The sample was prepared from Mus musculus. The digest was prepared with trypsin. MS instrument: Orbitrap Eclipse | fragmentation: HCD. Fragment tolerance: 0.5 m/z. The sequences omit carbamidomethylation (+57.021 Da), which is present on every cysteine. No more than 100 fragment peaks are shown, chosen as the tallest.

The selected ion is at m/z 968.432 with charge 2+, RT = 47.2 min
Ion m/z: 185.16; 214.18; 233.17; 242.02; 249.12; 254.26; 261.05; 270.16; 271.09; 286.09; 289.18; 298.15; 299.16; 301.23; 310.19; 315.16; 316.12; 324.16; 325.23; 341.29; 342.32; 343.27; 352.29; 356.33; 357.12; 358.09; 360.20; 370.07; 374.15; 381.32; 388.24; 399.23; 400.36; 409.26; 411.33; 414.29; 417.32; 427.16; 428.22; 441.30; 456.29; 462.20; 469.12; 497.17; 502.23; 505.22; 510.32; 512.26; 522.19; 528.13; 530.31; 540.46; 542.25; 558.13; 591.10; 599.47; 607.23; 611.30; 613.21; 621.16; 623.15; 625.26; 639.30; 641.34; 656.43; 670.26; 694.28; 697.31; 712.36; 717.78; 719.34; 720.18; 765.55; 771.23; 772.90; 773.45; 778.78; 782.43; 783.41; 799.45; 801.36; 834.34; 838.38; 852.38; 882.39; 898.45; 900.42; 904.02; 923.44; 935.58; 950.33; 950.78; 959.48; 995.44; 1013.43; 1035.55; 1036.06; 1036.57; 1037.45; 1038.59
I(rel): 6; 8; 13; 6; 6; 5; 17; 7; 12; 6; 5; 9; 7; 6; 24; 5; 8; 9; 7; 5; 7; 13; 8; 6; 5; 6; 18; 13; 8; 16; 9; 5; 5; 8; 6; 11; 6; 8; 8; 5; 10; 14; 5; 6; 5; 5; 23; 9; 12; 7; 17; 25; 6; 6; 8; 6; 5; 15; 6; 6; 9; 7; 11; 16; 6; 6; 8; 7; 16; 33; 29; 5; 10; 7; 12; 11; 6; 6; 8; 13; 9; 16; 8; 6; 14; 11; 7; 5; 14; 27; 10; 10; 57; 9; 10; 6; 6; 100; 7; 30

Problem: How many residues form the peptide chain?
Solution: Its length is 16 residues.

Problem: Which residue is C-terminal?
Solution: K = lysine.

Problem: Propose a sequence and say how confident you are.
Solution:
#1 EMIQHCVDANIDEAYK, 99%

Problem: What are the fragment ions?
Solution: y2 at 310.19, y3 at 381.32, y4 at 510.32, y5 at 625.26, y7 at 852.38, y8 at 923.44, y9 at 1038.59, y12^2+ at 717.78, b2 at 261.05, b3 at 374.15, b4 at 502.23, b5 at 639.30, b6 at 799.45, b7 at 898.45, b8 at 1013.43, y5-H2O at 607.23, b3-H2O at 356.33, b6-NH3 at 782.43, b8-H2O at 995.44, a2 at 233.17, a5 at 611.30, p-H2O^2+ at 959.48

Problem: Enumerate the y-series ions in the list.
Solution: y2, y3, y4, y5, y7, y8, y9 and y12.

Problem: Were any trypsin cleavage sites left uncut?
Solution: None present.